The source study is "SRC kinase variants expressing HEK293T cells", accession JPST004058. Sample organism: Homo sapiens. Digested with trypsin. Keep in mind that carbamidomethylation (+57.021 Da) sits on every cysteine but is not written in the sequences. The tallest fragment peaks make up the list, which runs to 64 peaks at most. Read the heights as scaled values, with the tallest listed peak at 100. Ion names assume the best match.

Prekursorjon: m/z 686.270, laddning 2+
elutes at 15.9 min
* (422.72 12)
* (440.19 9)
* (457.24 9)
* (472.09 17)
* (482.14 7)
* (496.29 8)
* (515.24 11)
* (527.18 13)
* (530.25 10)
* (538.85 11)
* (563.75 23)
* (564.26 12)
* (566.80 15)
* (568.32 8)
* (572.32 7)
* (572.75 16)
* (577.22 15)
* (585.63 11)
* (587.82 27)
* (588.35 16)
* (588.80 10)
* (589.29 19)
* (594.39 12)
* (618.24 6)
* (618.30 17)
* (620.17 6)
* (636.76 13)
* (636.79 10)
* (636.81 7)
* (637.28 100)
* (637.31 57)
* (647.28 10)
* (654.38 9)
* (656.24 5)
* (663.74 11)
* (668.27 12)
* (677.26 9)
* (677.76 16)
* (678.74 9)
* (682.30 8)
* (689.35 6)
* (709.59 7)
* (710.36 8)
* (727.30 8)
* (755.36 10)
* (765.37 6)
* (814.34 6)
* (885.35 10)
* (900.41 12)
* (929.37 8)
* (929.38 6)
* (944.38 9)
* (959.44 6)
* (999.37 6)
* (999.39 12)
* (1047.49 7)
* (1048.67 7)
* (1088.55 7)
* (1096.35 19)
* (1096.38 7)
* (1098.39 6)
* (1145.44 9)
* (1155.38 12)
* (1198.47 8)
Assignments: y7 (727.30), y8 +S (814.34), y9 +D (929.37), y10 +S[Phospho] (1096.35), y11-H3PO4^2+ (563.75), prec-H3PO4^2+ (637.28), prec-H2O^2+ (677.26), prec-NH3^2+ (677.76)
Likeliest peptide: FKS[Phospho]DSGS[Phospho]LGDAK 65% or FKS[Phospho]DS[Phospho]GSLGDAK 15%
These differ only in where the modification sits.
Protein: Rho GTPase-activating protein 21 (ARHGAP21, Q5T5U3)
Position in protein: 1711-1722
Species: Homo sapiens
Neutral mass: 1370.525 Da